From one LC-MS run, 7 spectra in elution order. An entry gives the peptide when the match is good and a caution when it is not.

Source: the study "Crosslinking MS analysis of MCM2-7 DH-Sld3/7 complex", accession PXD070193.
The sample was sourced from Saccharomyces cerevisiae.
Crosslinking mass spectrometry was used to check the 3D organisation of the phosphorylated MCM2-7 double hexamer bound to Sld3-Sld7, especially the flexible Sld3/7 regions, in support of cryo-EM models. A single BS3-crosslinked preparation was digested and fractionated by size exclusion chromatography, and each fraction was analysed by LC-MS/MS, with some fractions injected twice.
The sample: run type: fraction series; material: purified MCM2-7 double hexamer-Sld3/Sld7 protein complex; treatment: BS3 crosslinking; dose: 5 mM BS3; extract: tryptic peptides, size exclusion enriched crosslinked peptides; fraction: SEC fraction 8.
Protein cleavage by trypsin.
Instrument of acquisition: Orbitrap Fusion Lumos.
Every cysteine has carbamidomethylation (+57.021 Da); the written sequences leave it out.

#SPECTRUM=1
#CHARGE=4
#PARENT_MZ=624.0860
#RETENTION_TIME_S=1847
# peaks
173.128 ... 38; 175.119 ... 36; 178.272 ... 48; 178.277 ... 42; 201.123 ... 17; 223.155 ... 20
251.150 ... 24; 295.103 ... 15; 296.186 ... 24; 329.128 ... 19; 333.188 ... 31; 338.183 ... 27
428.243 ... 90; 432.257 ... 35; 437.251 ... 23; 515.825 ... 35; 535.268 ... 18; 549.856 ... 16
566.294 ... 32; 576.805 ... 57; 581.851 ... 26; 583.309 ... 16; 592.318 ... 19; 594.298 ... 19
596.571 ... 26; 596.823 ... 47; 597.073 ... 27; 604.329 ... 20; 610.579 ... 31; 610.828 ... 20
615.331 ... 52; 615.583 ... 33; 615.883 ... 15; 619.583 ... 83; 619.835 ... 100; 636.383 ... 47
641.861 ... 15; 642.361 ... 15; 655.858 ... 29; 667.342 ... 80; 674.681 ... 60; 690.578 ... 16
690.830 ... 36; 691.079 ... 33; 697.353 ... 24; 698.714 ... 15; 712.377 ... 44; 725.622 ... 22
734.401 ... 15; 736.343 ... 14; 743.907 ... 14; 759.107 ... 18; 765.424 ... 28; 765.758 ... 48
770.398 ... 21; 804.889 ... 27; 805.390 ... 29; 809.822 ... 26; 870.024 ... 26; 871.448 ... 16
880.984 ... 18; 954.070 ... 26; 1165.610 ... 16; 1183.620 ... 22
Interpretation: unassigned

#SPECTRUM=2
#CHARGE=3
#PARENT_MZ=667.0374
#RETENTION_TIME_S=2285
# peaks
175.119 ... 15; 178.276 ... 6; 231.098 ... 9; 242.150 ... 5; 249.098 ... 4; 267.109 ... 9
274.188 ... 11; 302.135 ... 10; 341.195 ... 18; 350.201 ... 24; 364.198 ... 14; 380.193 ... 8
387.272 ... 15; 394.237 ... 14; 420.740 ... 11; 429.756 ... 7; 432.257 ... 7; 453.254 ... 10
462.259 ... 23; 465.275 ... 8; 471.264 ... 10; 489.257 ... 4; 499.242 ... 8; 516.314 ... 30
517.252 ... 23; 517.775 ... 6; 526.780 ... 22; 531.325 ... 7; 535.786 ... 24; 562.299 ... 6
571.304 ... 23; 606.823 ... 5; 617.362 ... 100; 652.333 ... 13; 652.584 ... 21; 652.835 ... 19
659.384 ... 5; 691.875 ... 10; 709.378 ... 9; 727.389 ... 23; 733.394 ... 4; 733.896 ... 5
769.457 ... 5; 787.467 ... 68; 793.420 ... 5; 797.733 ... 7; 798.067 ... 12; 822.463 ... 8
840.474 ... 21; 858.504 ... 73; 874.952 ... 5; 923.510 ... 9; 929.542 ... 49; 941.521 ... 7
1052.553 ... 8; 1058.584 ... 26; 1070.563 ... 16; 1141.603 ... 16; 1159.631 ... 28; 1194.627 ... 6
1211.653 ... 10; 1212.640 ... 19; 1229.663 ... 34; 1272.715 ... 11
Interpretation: none found

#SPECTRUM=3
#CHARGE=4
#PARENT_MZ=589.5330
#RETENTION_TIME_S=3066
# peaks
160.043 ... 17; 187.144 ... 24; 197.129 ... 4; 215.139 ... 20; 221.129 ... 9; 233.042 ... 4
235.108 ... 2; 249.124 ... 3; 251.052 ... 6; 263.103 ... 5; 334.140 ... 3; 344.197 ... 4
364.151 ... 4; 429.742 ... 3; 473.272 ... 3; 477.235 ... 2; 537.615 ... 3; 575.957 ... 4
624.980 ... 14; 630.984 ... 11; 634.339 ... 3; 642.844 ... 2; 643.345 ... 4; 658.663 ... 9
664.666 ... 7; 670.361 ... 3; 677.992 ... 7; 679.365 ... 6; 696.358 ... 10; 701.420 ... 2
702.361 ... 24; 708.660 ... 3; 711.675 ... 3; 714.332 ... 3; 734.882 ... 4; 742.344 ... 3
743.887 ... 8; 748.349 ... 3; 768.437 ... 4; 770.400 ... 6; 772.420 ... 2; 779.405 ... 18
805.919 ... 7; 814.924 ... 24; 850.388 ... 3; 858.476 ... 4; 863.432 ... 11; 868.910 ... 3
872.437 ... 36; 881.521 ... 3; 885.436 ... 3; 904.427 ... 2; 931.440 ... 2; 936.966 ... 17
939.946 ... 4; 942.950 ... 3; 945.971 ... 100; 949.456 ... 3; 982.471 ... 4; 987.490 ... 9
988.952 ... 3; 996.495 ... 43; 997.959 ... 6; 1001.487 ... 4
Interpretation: not identified

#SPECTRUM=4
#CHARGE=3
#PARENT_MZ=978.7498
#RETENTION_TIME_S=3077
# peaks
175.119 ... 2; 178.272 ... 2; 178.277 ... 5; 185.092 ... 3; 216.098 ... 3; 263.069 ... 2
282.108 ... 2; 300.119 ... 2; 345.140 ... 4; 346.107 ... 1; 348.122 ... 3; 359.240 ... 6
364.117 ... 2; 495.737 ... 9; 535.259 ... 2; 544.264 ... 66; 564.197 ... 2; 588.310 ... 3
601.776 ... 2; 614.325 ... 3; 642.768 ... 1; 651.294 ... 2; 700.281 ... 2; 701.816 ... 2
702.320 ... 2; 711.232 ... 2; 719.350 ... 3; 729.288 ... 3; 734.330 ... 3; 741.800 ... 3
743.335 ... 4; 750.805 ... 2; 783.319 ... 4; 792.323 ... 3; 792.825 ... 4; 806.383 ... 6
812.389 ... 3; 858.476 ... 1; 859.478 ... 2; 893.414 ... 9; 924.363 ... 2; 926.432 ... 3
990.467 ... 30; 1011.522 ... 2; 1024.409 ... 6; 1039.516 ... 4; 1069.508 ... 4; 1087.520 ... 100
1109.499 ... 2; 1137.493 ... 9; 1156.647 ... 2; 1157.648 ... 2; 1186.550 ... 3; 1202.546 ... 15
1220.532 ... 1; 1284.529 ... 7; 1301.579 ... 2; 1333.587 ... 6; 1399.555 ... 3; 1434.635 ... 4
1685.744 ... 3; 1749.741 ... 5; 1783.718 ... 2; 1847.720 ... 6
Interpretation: TNEIRS[Phospho]ENLM[Oxidation]DTTMDPPSSMNDALR, probability 0.99
Matched intensity: 90%; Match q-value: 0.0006
Assignments: y1 175.119, PS internal 185.092, b2 216.098, M[Oxidation]D internal 263.069, b3 345.140, M[Oxidation]DT-18 internal 346.107, TMD internal 348.122, y3 359.240, M[Oxidation]DT internal 364.117, y9^2 495.737, y10-18^2 535.259, y10^2 544.264, y5 588.310, y11^2 601.776, b5 614.325, b10^2 642.768, b11-98^2 651.294, b11^2 700.281, b12-98^2 701.816, y6-17 702.320, y6 719.350, b12-18^2 741.800, b12^2 750.805, b13-18^2 792.323, b13-18^2 M+1 792.825, y7 806.383, b7-98 812.389, y8 893.414, b15^2 924.363, b8-98 926.432, y9 990.467, b8 1024.409, b9-98 1039.516, y10-18 1069.508, y10 1087.520, a9 1109.499, b9 1137.493, b10-98 1186.550, y11 1202.546, b10-64 1220.532, b10 1284.529, b11-98 1301.579, y12 1333.587, b11 1399.555, y13 1434.635, b15-98 1749.741, b15-64 1783.718, b15 1847.720

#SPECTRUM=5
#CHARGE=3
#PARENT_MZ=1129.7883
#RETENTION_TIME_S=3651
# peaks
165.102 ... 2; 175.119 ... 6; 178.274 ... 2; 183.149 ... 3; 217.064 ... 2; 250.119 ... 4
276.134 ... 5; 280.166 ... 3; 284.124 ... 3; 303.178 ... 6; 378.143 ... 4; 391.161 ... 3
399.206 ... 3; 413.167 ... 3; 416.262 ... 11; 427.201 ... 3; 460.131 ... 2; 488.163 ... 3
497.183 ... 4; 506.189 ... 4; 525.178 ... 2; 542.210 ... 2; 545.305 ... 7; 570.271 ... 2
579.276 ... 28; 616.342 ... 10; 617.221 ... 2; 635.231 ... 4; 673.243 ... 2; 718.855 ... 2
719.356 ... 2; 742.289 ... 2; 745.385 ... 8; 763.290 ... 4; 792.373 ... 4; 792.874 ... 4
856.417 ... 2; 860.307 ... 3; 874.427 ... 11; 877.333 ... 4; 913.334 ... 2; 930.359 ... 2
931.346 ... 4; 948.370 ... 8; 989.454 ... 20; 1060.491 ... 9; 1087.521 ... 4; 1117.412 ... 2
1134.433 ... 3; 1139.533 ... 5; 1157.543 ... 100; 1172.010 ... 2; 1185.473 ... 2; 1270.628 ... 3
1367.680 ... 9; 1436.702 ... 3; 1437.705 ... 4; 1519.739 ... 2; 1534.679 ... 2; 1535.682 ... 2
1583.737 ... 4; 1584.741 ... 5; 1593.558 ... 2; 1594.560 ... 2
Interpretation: FQDDEQNAGEDDNDIM[Oxidation]S[Phospho]PLPADEEAELQR, probability 0.99
Matched intensity: 89%; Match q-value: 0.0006
Assignments: y1 175.119, b2 276.134, PAD internal 284.124, y2 303.178, S[Phospho]PL internal 378.143, b3 391.161, PADE internal 413.167, y3 416.262, DDND internal 460.131, QDDE internal 488.163, b4 506.189, IM[Oxidation]S[Phospho]P internal 525.178, PADEE internal 542.210, y4 545.305, y10-18^2 570.271, y10^2 579.276, y5 616.342, b5-18 617.221, b5 635.231, y13-98^2 718.855, y13-98^2 M+1 719.356, y6 745.385, b6 763.290, y14-98^2 792.373, y14-98^2 M+1 792.874, y7-18 856.417, b7-17 860.307, y7 874.427, b7 877.333, b8-18 930.359, b8-17 931.346, b8 948.370, y8 989.454, y9 1060.491, b10-17 1117.412, b10 1134.433, y10-18 1139.533, y10 1157.543, y11 1270.628, y12 1367.680, y13-98 1436.702, y13-98 M+1 1437.705, y13 1534.679, y13 M+1 1535.682, y14-98 1583.737, y14-98 M+1 1584.741, b14 1593.558, b14 M+1 1594.560

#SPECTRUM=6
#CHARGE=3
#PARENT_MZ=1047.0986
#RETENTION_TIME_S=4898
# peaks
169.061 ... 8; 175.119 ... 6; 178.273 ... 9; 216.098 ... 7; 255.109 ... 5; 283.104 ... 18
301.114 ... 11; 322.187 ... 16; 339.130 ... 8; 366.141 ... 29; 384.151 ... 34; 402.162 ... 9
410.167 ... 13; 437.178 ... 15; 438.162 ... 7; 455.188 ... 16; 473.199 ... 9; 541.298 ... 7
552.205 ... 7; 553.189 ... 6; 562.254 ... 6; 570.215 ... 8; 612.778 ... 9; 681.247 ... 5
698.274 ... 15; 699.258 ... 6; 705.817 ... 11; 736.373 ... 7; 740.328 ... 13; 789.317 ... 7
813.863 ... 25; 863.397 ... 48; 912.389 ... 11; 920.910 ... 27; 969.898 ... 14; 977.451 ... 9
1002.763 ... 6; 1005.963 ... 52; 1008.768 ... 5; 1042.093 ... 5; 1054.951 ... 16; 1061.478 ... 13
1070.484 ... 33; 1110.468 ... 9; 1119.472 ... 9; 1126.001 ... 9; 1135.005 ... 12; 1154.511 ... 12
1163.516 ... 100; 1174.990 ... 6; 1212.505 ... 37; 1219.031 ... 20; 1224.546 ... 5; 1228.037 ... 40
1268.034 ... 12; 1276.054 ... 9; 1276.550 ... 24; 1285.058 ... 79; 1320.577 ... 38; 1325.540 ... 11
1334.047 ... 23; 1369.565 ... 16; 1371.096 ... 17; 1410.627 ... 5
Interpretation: EGNTANEGEEGLDVFS[Phospho]WTEEEEREFR, probability 0.99
Matched intensity: 78%; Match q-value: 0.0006
Assignments: b2-18 169.061, y1 175.119, NT internal 216.098, b3-18 283.104, b3 301.114, y2 322.187, b4-18 384.151, b4 402.162, b5-18 455.188, b5 473.199, y8^2 562.254, b6-17 570.215, y9^2 612.778, b7-18 698.274, b7-17 699.258, y10^2 705.817, y5 736.373, y11-98^2 740.328, y11^2 789.317, y12-98^2 813.863, y13-98^2 863.397, y13^2 912.389, y14-98^2 920.910, y14^2 969.898, y16-98^2 1005.963, y16^2 1054.951, y17-98^2 1070.484, y17-18^2 1110.468, y17^2 1119.472, y18-98^2 1135.005, y19-98^2 1163.516, y18-18^2 1174.990, y19^2 1212.505, y9 1224.546, y20-98^2 1228.037, y21-98^2 1285.058, y22-98^2 1320.577, y21-17^2 1325.540, y21^2 1334.047, y22^2 1369.565, y23-98^2 1371.096, y10 1410.627

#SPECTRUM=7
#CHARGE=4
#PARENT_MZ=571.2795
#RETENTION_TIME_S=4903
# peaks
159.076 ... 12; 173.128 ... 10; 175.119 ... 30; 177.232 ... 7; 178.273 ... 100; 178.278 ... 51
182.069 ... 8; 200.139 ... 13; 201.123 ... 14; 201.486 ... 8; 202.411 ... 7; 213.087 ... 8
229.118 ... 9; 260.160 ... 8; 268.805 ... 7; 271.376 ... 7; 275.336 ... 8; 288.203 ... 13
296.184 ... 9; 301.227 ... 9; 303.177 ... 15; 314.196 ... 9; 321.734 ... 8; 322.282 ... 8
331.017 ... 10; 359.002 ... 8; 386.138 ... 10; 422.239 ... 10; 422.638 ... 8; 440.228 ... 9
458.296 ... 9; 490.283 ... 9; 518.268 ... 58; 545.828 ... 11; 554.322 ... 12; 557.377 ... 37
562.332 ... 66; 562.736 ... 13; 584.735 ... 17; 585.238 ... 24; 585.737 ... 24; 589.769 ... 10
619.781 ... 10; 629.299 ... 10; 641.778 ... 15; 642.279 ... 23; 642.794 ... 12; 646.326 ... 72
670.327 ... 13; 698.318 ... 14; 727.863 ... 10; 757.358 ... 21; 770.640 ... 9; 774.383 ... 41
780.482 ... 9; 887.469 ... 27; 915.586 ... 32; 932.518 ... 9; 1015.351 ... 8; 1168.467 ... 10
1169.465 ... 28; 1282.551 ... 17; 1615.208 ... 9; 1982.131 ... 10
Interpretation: not identified